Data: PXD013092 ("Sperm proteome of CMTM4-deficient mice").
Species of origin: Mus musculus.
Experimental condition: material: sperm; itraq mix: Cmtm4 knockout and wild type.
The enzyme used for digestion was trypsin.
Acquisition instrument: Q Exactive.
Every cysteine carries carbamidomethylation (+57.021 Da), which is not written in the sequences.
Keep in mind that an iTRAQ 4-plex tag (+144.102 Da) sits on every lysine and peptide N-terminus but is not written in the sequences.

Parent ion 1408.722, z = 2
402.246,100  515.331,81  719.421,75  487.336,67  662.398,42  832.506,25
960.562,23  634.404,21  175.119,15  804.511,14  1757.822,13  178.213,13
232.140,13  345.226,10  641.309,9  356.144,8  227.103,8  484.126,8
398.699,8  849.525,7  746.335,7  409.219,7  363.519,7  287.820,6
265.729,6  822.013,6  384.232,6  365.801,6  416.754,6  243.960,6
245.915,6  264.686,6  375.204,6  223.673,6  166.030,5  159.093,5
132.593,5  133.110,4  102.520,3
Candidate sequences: {"SLGLFGIQVPEEYGGLGLSNTMYAR": 0.99}
Modified residues: only the fixed ones
Calculated mass: 2815.4337 Da
Explained intensity: 81%
Source protein: Complex I assembly factor ACAD9, mitochondrial (Acad9, Q8JZN5)
Protein positions: 107-131
Taxon: Mus musculus
Order taken from the database: P10-N20, T21-M22, Y23-A24
Peak assignments: 175.12 -> y1, 227.10 -> internal-PE, 232.14 -> b1, 345.23 -> b2, 356.14 -> internal-PEE, 375.20 -> internal-GLFG, 384.23 -> b3-18, 402.25 -> b3, 409.22 -> y3, 487.34 -> a4, 515.33 -> b4, 634.40 -> a5, 641.31 -> y5, 662.40 -> b5, 719.42 -> b6, 804.51 -> a7, 832.51 -> b7, 960.56 -> b8, 1757.82 -> y16